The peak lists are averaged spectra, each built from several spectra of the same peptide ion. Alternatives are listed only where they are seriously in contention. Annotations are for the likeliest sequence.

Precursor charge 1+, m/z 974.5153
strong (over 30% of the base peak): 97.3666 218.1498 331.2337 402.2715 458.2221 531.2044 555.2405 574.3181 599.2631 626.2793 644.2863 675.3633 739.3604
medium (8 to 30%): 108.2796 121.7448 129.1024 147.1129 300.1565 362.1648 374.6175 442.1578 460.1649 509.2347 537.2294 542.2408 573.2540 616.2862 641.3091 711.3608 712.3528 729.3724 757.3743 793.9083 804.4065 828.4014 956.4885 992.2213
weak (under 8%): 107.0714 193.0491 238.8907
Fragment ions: 129.10 -> y1-H2O; 147.11 -> y1; 218.15 -> y2; 300.16 -> b3; 331.23 -> y3; 402.27 -> y4; 458.22 -> b5; 555.24 -> b6-H2O; 573.25 -> b6; 574.32 -> y6; 616.29 -> a7; 626.28 -> b7-H2O; 644.29 -> b7; 675.36 -> y7; 729.37 -> a8; 739.36 -> b8-H2O; 757.37 -> b8; 804.41 -> y8; 828.40 -> b9; 956.49 -> prec-H2O
Assignment: LGETGDAIAK 99%
Calculated mass: 973.5080 Da
Matched intensity: 69%
Species: Escherichia coli

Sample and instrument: Species: Escherichia coli. Fragmentation mode: HCD.